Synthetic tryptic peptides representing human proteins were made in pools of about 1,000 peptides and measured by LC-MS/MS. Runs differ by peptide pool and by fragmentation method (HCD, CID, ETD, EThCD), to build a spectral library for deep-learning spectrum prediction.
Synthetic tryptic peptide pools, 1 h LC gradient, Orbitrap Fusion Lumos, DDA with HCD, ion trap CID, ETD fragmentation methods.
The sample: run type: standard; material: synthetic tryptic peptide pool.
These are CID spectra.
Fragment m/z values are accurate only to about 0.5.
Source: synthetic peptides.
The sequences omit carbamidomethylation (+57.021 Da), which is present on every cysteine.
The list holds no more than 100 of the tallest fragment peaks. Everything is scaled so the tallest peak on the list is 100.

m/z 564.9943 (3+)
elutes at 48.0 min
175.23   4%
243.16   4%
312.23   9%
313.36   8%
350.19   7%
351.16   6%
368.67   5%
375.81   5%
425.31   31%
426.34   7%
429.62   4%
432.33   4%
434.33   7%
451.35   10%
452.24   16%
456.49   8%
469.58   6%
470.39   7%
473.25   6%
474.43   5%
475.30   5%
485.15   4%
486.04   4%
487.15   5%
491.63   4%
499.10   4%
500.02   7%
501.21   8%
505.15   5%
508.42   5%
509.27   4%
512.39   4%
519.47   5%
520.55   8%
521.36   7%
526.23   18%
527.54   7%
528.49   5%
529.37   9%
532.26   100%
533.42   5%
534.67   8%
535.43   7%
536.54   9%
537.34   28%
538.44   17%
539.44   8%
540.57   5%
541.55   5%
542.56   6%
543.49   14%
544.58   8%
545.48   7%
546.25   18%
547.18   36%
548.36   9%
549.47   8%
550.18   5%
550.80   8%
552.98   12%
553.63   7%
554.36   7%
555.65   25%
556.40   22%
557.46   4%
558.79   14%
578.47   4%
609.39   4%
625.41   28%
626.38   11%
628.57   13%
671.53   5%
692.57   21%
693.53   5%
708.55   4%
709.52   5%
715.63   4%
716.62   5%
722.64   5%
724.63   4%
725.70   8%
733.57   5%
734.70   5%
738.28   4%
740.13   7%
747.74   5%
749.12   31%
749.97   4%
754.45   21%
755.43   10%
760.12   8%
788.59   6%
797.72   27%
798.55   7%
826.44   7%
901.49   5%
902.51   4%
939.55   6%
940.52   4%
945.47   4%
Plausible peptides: {"VPIKWMALESILHR": 0.99}
Modifications: none; Formula: C79H129N21O18S; Intensity explained: 34%; Backbone bonds with an ion: 10 of 13; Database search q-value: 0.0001; Observed mass: 1691.961 Da
Matched peaks:
532.26  y13(3+)
749.12  y12(2+)
425.31  y3
625.41  y5
797.72  y13(2+)
692.57  y11(2+)
754.45  y6
628.57  y10(2+)
626.38  y5 isotope
312.23  y2
760.12  b13(2+)
826.44  b7
434.33  y7(2+)
426.34  y3 isotope
939.55  b8
175.23  y1
940.52  b8 isotope